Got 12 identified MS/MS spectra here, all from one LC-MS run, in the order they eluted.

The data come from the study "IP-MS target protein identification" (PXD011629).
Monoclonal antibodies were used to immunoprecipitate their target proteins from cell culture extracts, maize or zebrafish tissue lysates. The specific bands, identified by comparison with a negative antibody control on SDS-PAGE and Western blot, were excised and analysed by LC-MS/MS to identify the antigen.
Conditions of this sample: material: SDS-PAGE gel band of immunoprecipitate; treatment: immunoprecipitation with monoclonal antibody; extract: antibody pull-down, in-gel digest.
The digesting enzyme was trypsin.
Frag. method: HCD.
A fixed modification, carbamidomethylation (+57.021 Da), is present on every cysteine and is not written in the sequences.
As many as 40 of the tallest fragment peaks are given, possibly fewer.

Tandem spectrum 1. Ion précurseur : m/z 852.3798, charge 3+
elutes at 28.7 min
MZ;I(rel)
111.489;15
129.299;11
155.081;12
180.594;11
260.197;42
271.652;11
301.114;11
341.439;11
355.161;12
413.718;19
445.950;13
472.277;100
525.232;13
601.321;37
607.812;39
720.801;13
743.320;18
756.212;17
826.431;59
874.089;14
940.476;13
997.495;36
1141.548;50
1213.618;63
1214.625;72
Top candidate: ELQDGAESNGGGGGGGAGSGGGPGAEPDLK
Probability: 90%
PTMs: none
Precursor mass error: +0.3 ppm
Measured neutral mass: 2554.118 Da
Residues whose order the peaks leave open: E1-E7, S8-A17, G18-S19, P23-A25, P27-D28, L29-K30
Marked peaks: 155.081: internal-GP, 260.197: y_2, 301.114: internal-QDG, 355.161: internal-PGAE, 413.718: y_8^2, 472.277: y_4, 525.232: b_5-H2O, 601.321: y_5, 743.320: b_7, 826.431: y_8, 940.476: y_10, 997.495: y_11, 1141.548: y_13

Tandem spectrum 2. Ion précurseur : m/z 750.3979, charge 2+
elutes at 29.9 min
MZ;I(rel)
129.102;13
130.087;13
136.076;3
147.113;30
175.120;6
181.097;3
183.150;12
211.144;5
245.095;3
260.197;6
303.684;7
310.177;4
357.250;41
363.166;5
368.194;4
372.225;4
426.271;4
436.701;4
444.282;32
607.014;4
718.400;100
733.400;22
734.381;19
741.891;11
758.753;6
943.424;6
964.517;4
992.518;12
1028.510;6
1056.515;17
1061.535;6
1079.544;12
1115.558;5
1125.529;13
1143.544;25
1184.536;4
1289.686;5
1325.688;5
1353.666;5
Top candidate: VPRENM(+15.99)EAISPLK
Probability: 99%
PTMs: oxidation on M6
Precursor mass error: -0.1 ppm
Measured neutral mass: 1498.781 Da
Residues whose order the peaks leave open: V1-E7
Marked peaks: 129.102: y_1-H2O, 130.087: y_1-NH3, 147.113: y_1, 183.150: internal-PL-CO, 211.144: internal-PL, 260.197: y_2, 357.250: y_3, 426.271: y_4-H2O, 436.701: b_7^2, 444.282: y_4, 718.400: precursor-CH4SO^2, 741.891: precursor-NH3^2, 943.424: b_8, 992.518: b_9-CH4SO, 1056.515: b_9, 1079.544: b_10-CH4SO, 1115.558: a_10, 1125.529: b_10-H2O, 1143.544: b_10, 1289.686: b_12-CH4SO

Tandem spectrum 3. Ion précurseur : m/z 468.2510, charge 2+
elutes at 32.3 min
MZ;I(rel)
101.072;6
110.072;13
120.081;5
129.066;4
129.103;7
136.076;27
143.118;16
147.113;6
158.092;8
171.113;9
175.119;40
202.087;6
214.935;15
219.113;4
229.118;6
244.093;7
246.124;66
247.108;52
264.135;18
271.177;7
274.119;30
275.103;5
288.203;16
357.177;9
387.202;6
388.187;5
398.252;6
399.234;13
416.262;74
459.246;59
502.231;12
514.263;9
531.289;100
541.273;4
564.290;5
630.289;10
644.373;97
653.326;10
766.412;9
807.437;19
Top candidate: QYLDQIR
Probability: 99%
PTMs: none
Precursor mass error: +0.2 ppm
Measured neutral mass: 934.487 Da
Residues whose order the peaks leave open: none
Marked peaks: 101.072: a_1, 136.076: imm. Y, 158.092: y_1-NH3, 175.119: y_1, 229.118: internal-LD, 244.093: internal-DQ, 264.135: a_2, 271.177: y_2-NH3, 274.119: b_2-H2O, 275.103: b_2-NH3, 288.203: y_2, 357.177: internal-LDQ, 387.202: b_3-H2O, 388.187: b_3-NH3, 398.252: y_3-H2O, 399.234: y_3-NH3, 416.262: y_3, 459.246: precursor-H2O^2, 502.231: b_4-H2O, 514.263: y_4-NH3, 531.289: y_4, 630.289: b_5-H2O, 644.373: y_5, 807.437: y_6

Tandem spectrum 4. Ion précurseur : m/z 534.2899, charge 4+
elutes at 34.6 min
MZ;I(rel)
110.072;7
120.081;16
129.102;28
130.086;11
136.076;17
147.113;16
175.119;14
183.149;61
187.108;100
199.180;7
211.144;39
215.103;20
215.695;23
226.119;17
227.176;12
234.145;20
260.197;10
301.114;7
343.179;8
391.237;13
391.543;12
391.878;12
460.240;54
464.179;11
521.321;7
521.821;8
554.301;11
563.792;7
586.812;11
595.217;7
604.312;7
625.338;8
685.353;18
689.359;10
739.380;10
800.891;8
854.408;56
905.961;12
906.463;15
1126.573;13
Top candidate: LPLPLKADGKEEGTPQPESK
Probability: 90%
PTMs: none
Precursor mass error: -0.6 ppm
Measured neutral mass: 2133.130 Da
Residues whose order the peaks leave open: L1-P2, P4-L5, K6-T14, P15-Q16, P17-E18
Marked peaks: 129.102: y_1-H2O, 130.086: y_1-NH3, 147.113: y_1, 183.149: a_2, 211.144: b_2, 234.145: y_2, 343.179: y_6^2, 460.240: y_4, 604.312: y_17^3, 685.353: y_6, 800.891: y_15^2, 905.961: y_17^2, 906.463: y_17^2 isotope

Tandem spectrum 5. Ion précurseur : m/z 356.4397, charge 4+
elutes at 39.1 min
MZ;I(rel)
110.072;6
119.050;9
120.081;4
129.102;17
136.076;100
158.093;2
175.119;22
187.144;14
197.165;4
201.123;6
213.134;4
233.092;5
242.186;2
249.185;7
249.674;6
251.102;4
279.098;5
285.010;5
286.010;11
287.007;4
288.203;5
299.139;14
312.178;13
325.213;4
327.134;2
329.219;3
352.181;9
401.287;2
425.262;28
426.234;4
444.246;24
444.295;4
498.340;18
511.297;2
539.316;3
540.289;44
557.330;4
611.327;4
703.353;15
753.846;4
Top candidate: KLSDLYYDIHR
Probability: 99%
PTMs: none
Precursor mass error: -0.4 ppm
Measured neutral mass: 1421.730 Da
Residues whose order the peaks leave open: K1-L2
Marked peaks: 110.072: imm. H, 136.076: imm. Y, 158.093: y_1-NH3, 175.119: y_1, 201.123: internal-LS, 213.134: y_3^2, 242.186: b_2, 251.102: internal-YD-CO, 279.098: internal-YD, 299.139: internal-YY-CO, 312.178: y_2, 327.134: internal-YY, 329.219: b_3, 352.181: y_5^2, 425.262: y_3, 426.234: b_4-H2O, 444.246: b_4, 539.316: b_5-H2O, 540.289: y_4, 557.330: b_5, 703.353: y_5

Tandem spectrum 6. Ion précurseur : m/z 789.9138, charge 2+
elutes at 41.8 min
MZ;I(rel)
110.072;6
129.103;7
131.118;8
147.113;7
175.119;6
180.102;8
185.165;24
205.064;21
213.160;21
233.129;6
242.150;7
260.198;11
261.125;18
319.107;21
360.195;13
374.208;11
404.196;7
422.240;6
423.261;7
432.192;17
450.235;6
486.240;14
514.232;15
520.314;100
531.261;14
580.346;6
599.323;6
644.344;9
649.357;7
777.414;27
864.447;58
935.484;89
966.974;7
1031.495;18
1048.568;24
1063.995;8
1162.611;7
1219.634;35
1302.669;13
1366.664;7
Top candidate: VLM(+15.99)GNIASGAEPYIK
Probability: 99%
PTMs: oxidation on M3
Precursor mass error: +0.5 ppm
Measured neutral mass: 1577.813 Da
Residues whose order the peaks leave open: V1-L2, G9-A10
Marked peaks: 129.103: y_1-H2O, 147.113: y_1, 185.165: a_2, 205.064: internal-M(+15.99)G, 213.160: b_2, 260.198: y_2, 261.125: internal-LM(+15.99), 319.107: internal-M(+15.99)GN, 360.195: b_3, 374.208: internal-PYI, 423.261: y_3, 432.192: internal-LM(+15.99)GN, 514.232: b_5-NH3, 520.314: y_4, 531.261: b_5, 580.346: b_6-CH4SO, 644.344: b_6, 649.357: y_5, 777.414: y_7, 864.447: y_8, 935.484: y_9, 1048.568: y_10, 1162.611: y_11, 1219.634: y_12, 1302.669: y_13-CH4SO, 1366.664: y_13

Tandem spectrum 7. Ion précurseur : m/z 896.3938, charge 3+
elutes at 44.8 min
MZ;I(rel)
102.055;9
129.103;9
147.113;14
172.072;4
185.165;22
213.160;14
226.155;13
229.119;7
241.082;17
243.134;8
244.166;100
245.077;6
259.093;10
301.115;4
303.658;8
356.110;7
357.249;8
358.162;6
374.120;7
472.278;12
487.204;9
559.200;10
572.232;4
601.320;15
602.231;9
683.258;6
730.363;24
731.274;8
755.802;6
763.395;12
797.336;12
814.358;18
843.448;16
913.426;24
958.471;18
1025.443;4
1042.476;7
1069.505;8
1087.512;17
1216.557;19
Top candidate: VLENDENVEEGNEEEDLEEDIPK
Probability: 99%
PTMs: none
Precursor mass error: -0.8 ppm
Measured neutral mass: 2686.160 Da
Residues whose order the peaks leave open: V1-L2, E3-N7, E10-E13
Marked peaks: 102.055: imm. E, 129.103: y_1-H2O, 147.113: y_1, 172.072: internal-GN, 185.165: a_2, 213.160: b_2, 226.155: y_2-H2O, 229.119: internal-VE, 241.082: internal-EE-H2O, 243.134: internal-LE, 244.166: y_2, 245.077: internal-DE, 259.093: internal-EE, 301.115: internal-EGN, 356.110: internal-EED-H2O, 357.249: y_3, 358.162: internal-VEE, 374.120: internal-EED, 472.278: y_4, 487.204: internal-EEDL, 601.320: y_5, 730.363: y_6, 797.336: b_7-NH3, 814.358: b_7, 843.448: y_7, 913.426: b_8, 958.471: y_8, 1025.443: b_9-NH3, 1042.476: b_9, 1069.505: y_9-H2O, 1087.512: y_9, 1216.557: y_10

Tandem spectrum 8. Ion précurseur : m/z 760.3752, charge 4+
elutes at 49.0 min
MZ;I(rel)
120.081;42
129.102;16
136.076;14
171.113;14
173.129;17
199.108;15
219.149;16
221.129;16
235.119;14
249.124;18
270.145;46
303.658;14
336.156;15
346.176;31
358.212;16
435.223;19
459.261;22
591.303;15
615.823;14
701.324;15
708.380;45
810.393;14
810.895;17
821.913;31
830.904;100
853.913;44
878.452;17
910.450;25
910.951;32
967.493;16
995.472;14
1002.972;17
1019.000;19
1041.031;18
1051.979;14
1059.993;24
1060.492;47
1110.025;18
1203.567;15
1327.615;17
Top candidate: VSTFVVSTVNTQDPHVNAFFQECQKR
Probability: 90%
PTMs: only the fixed ones
Precursor mass error: +0.0 ppm
Measured neutral mass: 3037.472 Da
Residues whose order the peaks leave open: V1-F4, S7-V9, T11-D13, P14-V16, N17-F19, F20-E22, C23-R26
Marked peaks: 120.081: imm. F, 270.145: b_3-H2O, 336.156: internal-STF, 435.223: b_4, 591.303: y_4, 830.904: y_13^2, 995.472: y_7, 1002.972: y_16^2, 1059.993: y_17^2, 1060.492: y_17^2 isotope, 1203.567: y_20^2, 1327.615: y_10

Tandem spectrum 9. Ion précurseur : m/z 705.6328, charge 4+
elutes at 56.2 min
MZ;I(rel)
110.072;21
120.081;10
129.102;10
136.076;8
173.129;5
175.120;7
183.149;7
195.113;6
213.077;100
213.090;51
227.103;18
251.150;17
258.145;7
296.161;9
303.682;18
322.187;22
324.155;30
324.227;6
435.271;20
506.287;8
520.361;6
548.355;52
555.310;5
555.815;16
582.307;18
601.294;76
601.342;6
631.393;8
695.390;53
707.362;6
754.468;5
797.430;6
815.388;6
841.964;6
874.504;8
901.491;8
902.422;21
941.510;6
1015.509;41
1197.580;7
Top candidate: LHALLM(+15.99)PPEPIIINHVISVDPNDQK
Probability: 90%
PTMs: oxidation on M6
Precursor mass error: -1.1 ppm
Measured neutral mass: 2818.502 Da
Residues whose order the peaks leave open: L1-H2, P7-E9, P10-V16, V19-D20, P21-K25
Marked peaks: 110.072: imm. H, 129.102: y_1-H2O, 195.113: internal-PP, 227.103: internal-PE, 251.150: b_2, 258.145: y_2-NH3, 322.187: b_3, 324.155: internal-PPE, 324.227: internal-PII, 435.271: b_4, 520.361: a_5, 548.355: b_5, 601.294: y_5, 631.393: b_6-CH4SO, 695.390: b_6, 815.388: y_7, 901.491: y_16^2, 902.422: y_8, 1015.509: y_9

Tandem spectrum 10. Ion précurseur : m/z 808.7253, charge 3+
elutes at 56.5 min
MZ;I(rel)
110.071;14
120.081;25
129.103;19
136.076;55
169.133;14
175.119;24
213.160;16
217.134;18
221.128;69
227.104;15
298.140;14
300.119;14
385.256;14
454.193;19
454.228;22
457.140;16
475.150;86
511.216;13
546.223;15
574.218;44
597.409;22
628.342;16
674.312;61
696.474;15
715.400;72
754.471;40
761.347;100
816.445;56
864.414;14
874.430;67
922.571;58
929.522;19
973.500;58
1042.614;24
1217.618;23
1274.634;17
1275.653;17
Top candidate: VSEYSLPSDATGPFVLSGYSGYK
Probability: 90%
PTMs: none
Precursor mass error: +0.3 ppm
Measured neutral mass: 2423.154 Da
Residues whose order the peaks leave open: V1-T11, P13-F14, G18-Y19, S20-K23
Marked peaks: 120.081: imm. F, 129.103: y_1-H2O, 136.076: imm. Y, 298.140: b_3-H2O, 300.119: internal-PSD, 454.228: y_4, 674.312: y_6, 761.347: y_7, 864.414: y_17-H2O^2, 874.430: y_8, 973.500: y_9, 1217.618: y_11, 1274.634: y_12

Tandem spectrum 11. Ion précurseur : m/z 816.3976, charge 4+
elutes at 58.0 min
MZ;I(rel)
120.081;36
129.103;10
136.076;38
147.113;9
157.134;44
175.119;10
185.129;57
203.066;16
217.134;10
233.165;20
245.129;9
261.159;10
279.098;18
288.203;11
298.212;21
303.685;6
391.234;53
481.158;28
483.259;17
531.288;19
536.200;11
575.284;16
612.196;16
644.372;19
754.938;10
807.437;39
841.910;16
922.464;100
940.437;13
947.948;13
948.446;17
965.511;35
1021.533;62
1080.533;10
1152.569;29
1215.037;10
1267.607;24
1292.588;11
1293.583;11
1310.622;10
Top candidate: ALLFSNNTQELHPDPFQTEDPFKSDPFK
Probability: 90%
PTMs: none
Precursor mass error: -0.2 ppm
Measured neutral mass: 3261.561 Da
Residues whose order the peaks leave open: A1-L2, F4-H12, P13-D14, P15-Q17, T18-E19, P21-D25, P26-F27
Marked peaks: 120.081: imm. F, 129.103: y_1-H2O, 147.113: y_1, 157.134: a_2, 185.129: b_2, 298.212: b_3, 391.234: y_3, 483.259: y_8^2, 575.284: y_5-H2O, 841.910: y_14^2, 947.948: y_16^2, 948.446: y_16^2 isotope, 965.511: y_8, 1080.533: y_9, 1310.622: y_11
Further peaks fit a co-eluting peptide: SDYDMVDYLNELR (2+, m/z 816.86): 175.119: y_1, 203.066: b_2, 288.203: y_2, 481.158: b_4, 531.288: y_4, 612.196: b_5, 644.372: y_5, 807.437: y_6, 922.464: y_7, 1021.533: y_8, 1152.569: y_9, 1267.607: y_10

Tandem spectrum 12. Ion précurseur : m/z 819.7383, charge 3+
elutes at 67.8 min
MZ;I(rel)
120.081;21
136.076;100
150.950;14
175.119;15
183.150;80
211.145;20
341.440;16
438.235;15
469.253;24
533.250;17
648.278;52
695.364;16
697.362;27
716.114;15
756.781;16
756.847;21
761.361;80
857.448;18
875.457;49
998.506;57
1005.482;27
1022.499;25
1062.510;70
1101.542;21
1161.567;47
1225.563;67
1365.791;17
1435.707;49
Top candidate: QAQIASLYM(+15.99)PLYGMLLDNM(+15.99)PR
Probability: 90%
PTMs: oxidation on M9 and oxidation on M19
Precursor mass error: +1.2 ppm
Measured neutral mass: 2456.193 Da
Residues whose order the peaks leave open: Q1-Y8, P10-L11, M14-L15, N18-P20
Marked peaks: 136.076: imm. Y, 175.119: y_1, 183.150: internal-PL-CO, 211.145: internal-PL, 469.253: y_4-CH4SO, 533.250: y_4, 648.278: y_5, 697.362: y_6-CH4SO, 761.361: y_6, 857.448: b_8-H2O, 875.457: b_8, 998.506: y_9-CH4SO, 1005.482: y_8, 1022.499: b_9, 1062.510: y_9, 1101.542: b_10-H2O, 1161.567: y_10-CH4SO, 1225.563: y_10, 1435.707: y_12